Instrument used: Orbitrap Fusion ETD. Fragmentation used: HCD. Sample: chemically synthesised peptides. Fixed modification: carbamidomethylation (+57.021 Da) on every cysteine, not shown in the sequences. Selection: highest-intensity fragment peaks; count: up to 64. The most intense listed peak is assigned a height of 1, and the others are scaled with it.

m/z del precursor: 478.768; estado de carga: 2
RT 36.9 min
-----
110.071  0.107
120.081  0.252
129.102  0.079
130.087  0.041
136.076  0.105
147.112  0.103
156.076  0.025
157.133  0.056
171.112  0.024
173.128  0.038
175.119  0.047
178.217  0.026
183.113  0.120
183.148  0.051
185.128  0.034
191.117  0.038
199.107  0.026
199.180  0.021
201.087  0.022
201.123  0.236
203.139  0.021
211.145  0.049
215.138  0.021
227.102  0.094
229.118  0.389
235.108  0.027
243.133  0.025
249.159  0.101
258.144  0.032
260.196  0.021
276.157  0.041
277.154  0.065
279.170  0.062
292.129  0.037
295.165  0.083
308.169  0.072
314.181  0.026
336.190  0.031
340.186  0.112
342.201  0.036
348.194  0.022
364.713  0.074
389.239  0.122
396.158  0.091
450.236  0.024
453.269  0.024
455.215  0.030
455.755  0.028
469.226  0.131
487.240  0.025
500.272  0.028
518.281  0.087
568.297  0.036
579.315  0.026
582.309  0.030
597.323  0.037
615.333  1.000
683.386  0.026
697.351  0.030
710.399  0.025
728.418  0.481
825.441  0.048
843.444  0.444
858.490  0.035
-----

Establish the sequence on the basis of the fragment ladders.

The precursor m/z of 478.768 at charge 2+ translates to a neutral mass of 955.521 Da.

Start at 19.018 (water plus a proton) and follow the y series from the C-terminus:
y1 147.112: +128.094 = K
y2 276.157: +129.045 = E
y3 389.239: +113.082 = L/I
y4 518.281: +129.042 = E
y5 615.333: +97.052 = P
y6 728.418: +113.085 = L/I
y7 843.444: +115.026 = D
The last y ion falls 113.08 short of MH+, which corresponds to L/I

b ladder from the N-terminus, baseline proton = 1.007:
b2 229.118: +228.111 = a gap consistent with D + L/I, or E + V, or M + P
b3 342.201: +113.083 = L/I
b5 568.297: +226.096 = a gap consistent with E + P
Delta mass, final b ion to full peptide (MH+ minus water): 370.22 = an unread stretch

matched_peptide = LDLPELEK; calculated_mass = 955.523 Da. The steps do not tell L from I, so the letters chosen there are not shown by the ladders.

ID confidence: almost certain
Marked peaks:
y1-H2O 129.102
y1-NH3 130.087
y1 147.112
LP-CO internal 183.148
PE-CO internal 199.107
a2 201.123
LP internal 211.145
EL-CO internal 215.138
PE internal 227.102
b2 229.118
EL internal 243.133
y2-H2O 258.144
y2 276.157
y5 2+ 308.169
LPE internal 340.186
b3 342.201
y6 2+ 364.713
y3 389.239
LPEL internal 453.269
DLPE internal 455.215
PELE internal 469.226
y4-H2O 500.272
y4 518.281
b5 568.297
y5-H2O 597.323
y5 615.333
y6 728.418
y7-H2O 825.441
y7 843.444